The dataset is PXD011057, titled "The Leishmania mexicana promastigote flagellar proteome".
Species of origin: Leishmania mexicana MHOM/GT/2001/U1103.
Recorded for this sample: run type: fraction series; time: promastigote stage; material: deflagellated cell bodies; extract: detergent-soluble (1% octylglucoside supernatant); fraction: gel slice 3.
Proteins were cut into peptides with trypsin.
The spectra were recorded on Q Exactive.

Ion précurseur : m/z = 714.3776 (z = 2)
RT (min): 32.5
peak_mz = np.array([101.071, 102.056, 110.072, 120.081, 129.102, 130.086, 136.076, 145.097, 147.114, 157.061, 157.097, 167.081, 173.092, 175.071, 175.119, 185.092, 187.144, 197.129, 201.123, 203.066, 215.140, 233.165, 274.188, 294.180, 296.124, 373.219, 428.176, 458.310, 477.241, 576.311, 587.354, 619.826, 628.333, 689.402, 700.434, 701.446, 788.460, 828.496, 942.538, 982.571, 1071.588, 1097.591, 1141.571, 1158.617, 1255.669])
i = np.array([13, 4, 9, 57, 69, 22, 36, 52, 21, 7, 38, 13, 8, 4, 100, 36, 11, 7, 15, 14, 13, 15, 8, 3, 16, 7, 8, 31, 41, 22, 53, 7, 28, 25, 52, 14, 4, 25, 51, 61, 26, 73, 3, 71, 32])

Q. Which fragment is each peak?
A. 175.119 is y1 | 274.188 is y2 | 458.310 is y4 | 587.354 is y5 | 700.434 is y6 | 828.496 is y7 | 942.538 is y8 | 1071.588 is y9 | 1158.617 is y10 | 1255.669 is y11 | 628.333 is y11++ | 173.092 is b2 | 619.826 is y11-NH3++ | 145.097 is a2 | 157.097 is internal PS-CO | 167.081 is internal PS-H2O | 185.092 is internal PS | 428.176 is internal PSEN | 101.071 is immonium Q | 102.056 is immonium E

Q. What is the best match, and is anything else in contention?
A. {"TAPSENQIEALVR": 0.99}

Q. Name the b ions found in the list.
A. b2.

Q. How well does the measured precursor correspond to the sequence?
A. Compared with the calculated m/z (714.3781), the error amounts to -0.7 ppm.

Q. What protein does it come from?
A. Signal recognition particle subunit SRP72 (LMXM_19_0790, E9AS31), residues 605 to 617.